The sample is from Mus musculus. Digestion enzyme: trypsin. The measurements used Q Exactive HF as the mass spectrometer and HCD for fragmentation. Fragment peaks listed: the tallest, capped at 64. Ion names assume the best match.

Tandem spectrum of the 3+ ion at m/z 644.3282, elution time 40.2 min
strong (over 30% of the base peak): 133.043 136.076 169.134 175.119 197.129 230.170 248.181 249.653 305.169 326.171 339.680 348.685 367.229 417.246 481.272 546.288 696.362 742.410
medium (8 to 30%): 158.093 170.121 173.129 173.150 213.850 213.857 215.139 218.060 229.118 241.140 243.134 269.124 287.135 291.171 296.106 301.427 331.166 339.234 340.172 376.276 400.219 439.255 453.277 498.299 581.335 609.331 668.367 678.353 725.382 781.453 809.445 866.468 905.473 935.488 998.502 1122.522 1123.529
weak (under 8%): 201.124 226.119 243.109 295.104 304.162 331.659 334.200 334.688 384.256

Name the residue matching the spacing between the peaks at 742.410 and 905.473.
The distance between the peaks is 163.063, which fits the residue mass of tyrosine (Y), 163.063.

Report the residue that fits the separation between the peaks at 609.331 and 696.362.
The gap amounts to 87.031; the matching residue is serine (S) at residue mass 87.032.

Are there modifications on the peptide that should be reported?
Yes, it is modified: a TMT 6/10/11-plex tag on the N-terminus and carbamidomethylation on C7.

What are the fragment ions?
* 742.410 = y6
* 136.076 = imm Y
* 175.119 = y1
* 367.229 = b1
* 230.170 = whole tag
* 326.171 = int PVE
* 481.272 = b2
* 169.134 = int PV-CO
* 339.680 = b4-H2O²⁺
* 197.129 = int PV
* 133.043 = imm C(cam)
* 348.685 = b4²⁺
* 305.169 = b3²⁺
* 696.362 = b4
* 417.246 = y3
* 546.288 = y4
* 609.331 = b3
* 241.140 = b2²⁺
* 287.135 = y2-NH3
* 866.468 = b6
* 158.093 = y1-NH3
* 339.234 = a1
* 678.353 = b4-H2O
* 1122.522 = y9
* 215.139 = int EL-CO
* 439.255 = int PVEL
* 229.118 = int VE
* 668.367 = a4
* 905.473 = y7
* 218.060 = int GC[Carbamidomethyl]
* 581.335 = a3
* 400.219 = y3-NH3
* 243.134 = int EL
* 173.129 = int SL-CO
* 781.453 = a5
* 809.445 = b5
* 340.172 = b4-NH3²⁺
* 725.382 = y6-NH3
* 453.277 = a2
* 201.124 = int SL
* 304.162 = y2
* 243.109 = int NQ

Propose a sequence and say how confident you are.
[TMT6plex]-HNQSLGC[Carbamidomethyl]YPVELER (almost certain)

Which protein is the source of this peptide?
Membrane-associated guanylate kinase, WW and PDZ domain-containing protein 3 (Magi3, Q9EQJ9), residues 1014 to 1027.

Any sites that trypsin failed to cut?
No.

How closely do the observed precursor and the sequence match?
The mass error is +3.0 ppm, as the calculated m/z is 644.3263.

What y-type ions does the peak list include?
y1, y2, y3, y4, y6, y7 and y9.